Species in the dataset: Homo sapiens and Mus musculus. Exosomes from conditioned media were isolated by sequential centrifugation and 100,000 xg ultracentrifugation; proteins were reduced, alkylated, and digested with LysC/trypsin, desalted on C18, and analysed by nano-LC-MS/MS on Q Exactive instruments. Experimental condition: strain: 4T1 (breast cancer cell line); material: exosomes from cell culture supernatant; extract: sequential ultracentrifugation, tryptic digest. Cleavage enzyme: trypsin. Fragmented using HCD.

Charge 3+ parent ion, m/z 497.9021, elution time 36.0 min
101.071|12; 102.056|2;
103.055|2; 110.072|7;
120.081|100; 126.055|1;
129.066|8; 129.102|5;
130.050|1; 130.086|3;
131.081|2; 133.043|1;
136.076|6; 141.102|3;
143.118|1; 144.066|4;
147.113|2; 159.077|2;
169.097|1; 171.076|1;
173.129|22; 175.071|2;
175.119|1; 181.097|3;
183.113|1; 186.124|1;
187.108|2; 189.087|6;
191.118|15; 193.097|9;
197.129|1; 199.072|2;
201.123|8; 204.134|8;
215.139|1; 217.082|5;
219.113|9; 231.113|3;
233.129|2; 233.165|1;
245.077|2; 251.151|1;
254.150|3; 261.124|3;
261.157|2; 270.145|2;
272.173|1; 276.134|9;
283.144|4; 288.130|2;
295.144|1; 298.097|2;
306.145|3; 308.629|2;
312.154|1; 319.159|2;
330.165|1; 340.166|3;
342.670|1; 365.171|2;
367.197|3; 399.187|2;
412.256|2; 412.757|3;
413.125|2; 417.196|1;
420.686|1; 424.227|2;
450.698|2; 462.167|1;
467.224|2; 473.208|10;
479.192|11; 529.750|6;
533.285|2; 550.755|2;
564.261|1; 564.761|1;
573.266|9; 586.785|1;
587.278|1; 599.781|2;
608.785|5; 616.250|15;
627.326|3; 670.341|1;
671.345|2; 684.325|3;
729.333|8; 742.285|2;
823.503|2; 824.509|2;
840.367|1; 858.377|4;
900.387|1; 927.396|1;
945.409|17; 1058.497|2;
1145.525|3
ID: GAFASLSELHC[Carbamidomethyl]D[Carbamidomethyl]K (confidence 45%) / GAFASLSELHC[Carbamidomethyl]DK[Carbamidomethyl] (confidence 25%) / something unlisted (confidence 30%)
These differ only in where the modification sits.
Ion assignments under the best match:
120.08 imm F
173.13 int(SL-CO)
945.41 y7+
616.25 y4+
191.12 int(AF-CO)
101.07 a2+
479.19 y3+
473.21 y7++
573.27 y9++
219.11 int(AF)
276.13 b3+
729.33 y5+
201.12 int(SL)
129.07 b2+
110.07 imm H
189.09 int(SE-CO)
529.75 y8++
608.79 y10++
217.08 int(SE)
129.10 y1-H2O+
858.38 y6+
306.15 int(FAS)
130.09 y1-NH3+
1145.53 y9+
319.16 y2+
159.08 int(AS)
147.11 y1+
599.78 y10-H2O++
1058.50 y8+
199.07 int(SE-H2O)
467.22 int(SELH)
365.17 y5++
298.10 int(HC[Carbamidomethyl])
102.06 imm E
131.08 int(AS-CO)
308.63 y4++
927.40 y7-H2O+
564.76 y9-H2O++ isotope
330.17 int(LSE)
564.26 y9-H2O++
251.15 int(LH)
312.15 int(LSE-H2O)
420.69 y6-H2O++
462.17 y3-NH3+
183.11 int(SL-H2O)
840.37 y6-H2O+
133.04 imm C(cam)
417.20 int(SLSE)